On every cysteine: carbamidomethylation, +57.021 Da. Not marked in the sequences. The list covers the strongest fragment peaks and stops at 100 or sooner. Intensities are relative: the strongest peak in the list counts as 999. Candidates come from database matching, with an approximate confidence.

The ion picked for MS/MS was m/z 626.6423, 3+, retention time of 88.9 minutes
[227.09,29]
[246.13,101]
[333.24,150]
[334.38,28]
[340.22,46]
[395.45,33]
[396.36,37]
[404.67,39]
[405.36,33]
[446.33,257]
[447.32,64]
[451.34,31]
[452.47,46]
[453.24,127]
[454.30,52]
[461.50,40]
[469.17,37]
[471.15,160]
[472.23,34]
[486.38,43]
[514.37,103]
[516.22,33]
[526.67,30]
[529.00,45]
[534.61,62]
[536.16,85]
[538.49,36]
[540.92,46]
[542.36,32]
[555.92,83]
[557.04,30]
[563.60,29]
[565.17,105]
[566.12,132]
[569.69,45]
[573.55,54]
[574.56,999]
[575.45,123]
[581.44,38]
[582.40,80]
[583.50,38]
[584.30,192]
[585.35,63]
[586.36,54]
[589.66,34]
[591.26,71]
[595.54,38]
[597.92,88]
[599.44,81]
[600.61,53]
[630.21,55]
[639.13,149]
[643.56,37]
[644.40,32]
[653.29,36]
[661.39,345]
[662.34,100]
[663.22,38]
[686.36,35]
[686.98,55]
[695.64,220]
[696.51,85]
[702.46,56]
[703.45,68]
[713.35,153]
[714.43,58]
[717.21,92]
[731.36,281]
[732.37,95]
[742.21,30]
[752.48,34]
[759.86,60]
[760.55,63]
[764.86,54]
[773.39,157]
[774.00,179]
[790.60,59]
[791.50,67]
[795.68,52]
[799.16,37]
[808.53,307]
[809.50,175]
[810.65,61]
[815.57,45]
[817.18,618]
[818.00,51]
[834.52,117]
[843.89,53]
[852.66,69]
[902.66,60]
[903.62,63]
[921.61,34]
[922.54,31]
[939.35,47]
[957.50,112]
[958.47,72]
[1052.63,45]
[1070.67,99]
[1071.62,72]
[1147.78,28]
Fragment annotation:
246.13,y2
333.24,y3
446.33,y4
447.32,y4 isotope
471.15,b4-H2O
472.23,b4-H2O isotope
536.16,b9 2+
574.56,y10 2+
584.30,b5-H2O
585.35,b5-H2O isotope
639.13,y11 2+
661.39,y6
662.34,y6 isotope
695.64,y12 2+
713.35,b6-H2O
714.43,b6-H2O isotope
717.21,b12 2+
731.36,b6
732.37,b6 isotope
773.39,b13 2+
791.50,y7-NH3
808.53,y7
809.50,y7 isotope
817.18,b14 2+
921.61,y8
957.50,b8
958.47,b8 isotope
1070.67,b9
1071.62,b9 isotope
Call: EETEIEPEIFSQLSAR
Confidence in the match: secure, 99%
Runners-up: none found
Formula: C81H128N20O31; Calculated monoisotopic mass: 1876.9054 Da; Error: -0.2 ppm; Intensity explained: 58%; Backbone bonds with an ion: 9 of 15; Protein: ribonucleoside-diphosphate reductase (nrdF, Q601P5); Protein positions: 308-323; Protein's organism: Mesomycoplasma hyopneumoniae; Observed mass: 1876.905 Da; Order not fixed by the main ion series: E1-E4, P7-E8, S11-Q12, A15-R16

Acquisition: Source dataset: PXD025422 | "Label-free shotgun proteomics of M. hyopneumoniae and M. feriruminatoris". Organisms in this study: Mesomycoplasma hyopneumoniae 232 and Mycoplasma feriruminatoris. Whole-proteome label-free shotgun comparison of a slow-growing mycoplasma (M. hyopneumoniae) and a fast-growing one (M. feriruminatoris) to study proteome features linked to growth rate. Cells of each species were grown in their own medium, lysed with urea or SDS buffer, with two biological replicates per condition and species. Recorded for this sample: strain: 232; material: cells; medium: Hayflick medium without glucose with 0.5% sodium pyruvate; time: 48 h growth. enzyme=trypsin. Spectra were recorded on LTQ Orbitrap Velos using CID fragmentation. Expect fragment mass errors of up to 0.5 m/z.